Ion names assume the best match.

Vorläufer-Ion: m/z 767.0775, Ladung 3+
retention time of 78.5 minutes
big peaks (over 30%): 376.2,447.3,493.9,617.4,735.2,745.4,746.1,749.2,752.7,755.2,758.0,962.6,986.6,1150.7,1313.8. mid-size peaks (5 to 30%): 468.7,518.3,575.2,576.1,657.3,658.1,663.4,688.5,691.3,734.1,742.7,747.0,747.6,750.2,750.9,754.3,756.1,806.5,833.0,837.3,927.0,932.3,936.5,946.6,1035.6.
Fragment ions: 376.2 [y1 +K[TMT6plex]] | 447.3 [y2 +A] | 617.4 [y3 +K[Acetyl]] | 688.5 [y4 +A] | 986.6 [y7 +PNS] | 493.9 [y7 2+] | 837.3 [b7] | 936.5 [b8 +V] | 468.7 [b8 2+] | 1035.6 [b9 +V] | 518.3 [b9 2+] | 1150.7 [b10 +D] | 576.1 [b10 2+] | 1313.8 [b11 +Y] | 657.3 [b11 2+] | 806.5 [b14 2+ +PNS] | 927.0 [b16 2+ +AK[Acetyl]] | 962.6 [b17 2+ +A] | 833.0 [b15-H2O 2+]
Interpretation: [TMT6plex]-AGFSGGMVVDYPNSAK[Acetyl]AK[TMT6plex]
Reliability: firm
Formula: C97[13C]8H165N23[15N]2O30S
Monoisotopic mass: 2298.2084 Da
Error: +1.0 ppm
Matched intensity: 45%
Cleavages seen: 9 of 17
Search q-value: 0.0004
Protein: 18S rRNA (guanine-N(7))-methyltransferase (BUD23, O43709)
Residues: 181-198
Taxon: Homo sapiens
Neutral mass: 2298.211 Da
Residues whose order the peaks leave open: A1-M7, P12-S14

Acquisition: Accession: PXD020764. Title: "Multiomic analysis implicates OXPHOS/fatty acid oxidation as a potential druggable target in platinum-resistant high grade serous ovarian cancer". Sample origin: Homo sapiens. Paired high grade serous ovarian cancer cell lines taken from three patients before and after acquiring platinum resistance were treated with carboplatin (8 and 24 hours) or vehicle, in biological triplicate, and profiled by multiomics to find pathways linked to resistance. These runs are the acetylome of the cell lines, multiplexed as six TMT-10plex groups, each with a pooled bridge channel. The protein sample was treated with trypsin for digestion. Note that the data were acquired on Orbitrap Fusion with CID fragmentation. Expect fragment mass errors of up to 0.5 m/z.